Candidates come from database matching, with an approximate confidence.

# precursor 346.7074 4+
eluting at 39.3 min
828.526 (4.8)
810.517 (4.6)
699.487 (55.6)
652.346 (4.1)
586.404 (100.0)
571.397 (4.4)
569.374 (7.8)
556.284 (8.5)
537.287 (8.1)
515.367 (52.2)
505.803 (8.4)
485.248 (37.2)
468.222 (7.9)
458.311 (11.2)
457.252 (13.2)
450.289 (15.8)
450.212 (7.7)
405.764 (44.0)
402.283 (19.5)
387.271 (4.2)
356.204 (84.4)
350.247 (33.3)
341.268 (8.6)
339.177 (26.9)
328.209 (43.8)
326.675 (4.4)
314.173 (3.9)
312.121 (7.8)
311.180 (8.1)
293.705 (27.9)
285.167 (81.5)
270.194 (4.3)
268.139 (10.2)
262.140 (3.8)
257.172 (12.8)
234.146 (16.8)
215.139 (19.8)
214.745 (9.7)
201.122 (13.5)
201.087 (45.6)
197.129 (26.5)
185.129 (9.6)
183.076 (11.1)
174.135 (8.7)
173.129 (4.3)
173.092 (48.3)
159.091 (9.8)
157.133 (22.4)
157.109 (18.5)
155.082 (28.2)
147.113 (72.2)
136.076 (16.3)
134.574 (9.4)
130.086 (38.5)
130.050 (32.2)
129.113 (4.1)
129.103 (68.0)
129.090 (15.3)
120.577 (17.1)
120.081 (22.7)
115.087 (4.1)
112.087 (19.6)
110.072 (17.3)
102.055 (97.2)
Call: RQAEAELALRVK
Assignment confidence: 0.99
Other possibilities: none found
Calculated mass: 1382.7994 Da
Error: +0.8 ppm
Cleavages seen: 9 of 11
Source protein: Plectin (Plec, Q9QXS1)
Observed mass: 1382.800 Da
Labelled peaks: 102.055 imm(E) | 112.087 imm(R-NH3) | 129.103 y1-H2O | 129.113 a1 | 130.086 y1-NH3 | 134.574 b2-NH3++ | 147.113 y1 | 157.133 int. LA-CO | 173.092 int. AE-CO | 183.076 int. AE-H2O | 185.129 int. LA | 201.087 int. AE | 257.172 a2 | 268.139 b2-NH3 | 270.194 int. LR | 285.167 b2 | 293.705 y5++ | 314.173 int. AEL | 328.209 a3 | 339.177 b3-NH3 | 350.247 y6++ | 356.204 b3 | 402.283 y3 | 405.764 y7-H2O++ | 450.289 y8++ | 457.252 a4 | 468.222 b4-NH3 | 485.248 b4 | 505.803 y9-H2O++ | 515.367 y4 | 556.284 b5 | 569.374 y5-NH3 | 586.404 y5 | 699.487 y6 | 810.517 y7-H2O | 828.526 y7

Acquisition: Organism of origin: Mus musculus. Conditions of this sample: strain: C57BL/10J; extract: SDS lysate, MED FASP LysC and trypsin digest. Proteolysis was carried out with trypsin. Recorded with HCD fragmentation (instrument: Q Exactive HF).